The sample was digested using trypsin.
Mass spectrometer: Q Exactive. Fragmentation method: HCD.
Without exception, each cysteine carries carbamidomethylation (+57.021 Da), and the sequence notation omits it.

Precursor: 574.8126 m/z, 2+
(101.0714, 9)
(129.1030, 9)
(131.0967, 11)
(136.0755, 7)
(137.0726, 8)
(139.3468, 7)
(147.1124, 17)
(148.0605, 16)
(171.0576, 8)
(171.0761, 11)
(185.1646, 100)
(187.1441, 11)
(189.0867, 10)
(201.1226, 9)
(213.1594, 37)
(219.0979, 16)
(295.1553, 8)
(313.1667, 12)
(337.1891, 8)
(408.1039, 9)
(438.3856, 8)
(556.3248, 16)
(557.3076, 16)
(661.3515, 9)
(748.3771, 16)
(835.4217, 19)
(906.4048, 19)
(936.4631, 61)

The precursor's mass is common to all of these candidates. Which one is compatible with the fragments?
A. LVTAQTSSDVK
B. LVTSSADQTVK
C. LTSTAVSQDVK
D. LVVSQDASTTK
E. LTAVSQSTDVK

B, namely LVTSSADQTVK. b and y ions that find a matching peak: 4 for A, 6 for B, 1 for C, 3 for D and 1 for E.

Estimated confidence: 99%
Labelled peaks:
y1 147.1124
y6 661.3515
y7 748.3771
y8 835.4217
y9 936.4631
b2 213.1594
y1-H2O 129.1030
a2 185.1646
internal TS-H2O 171.0761
internal TS 189.0867
internal VT 201.1226
Q immonium 101.0714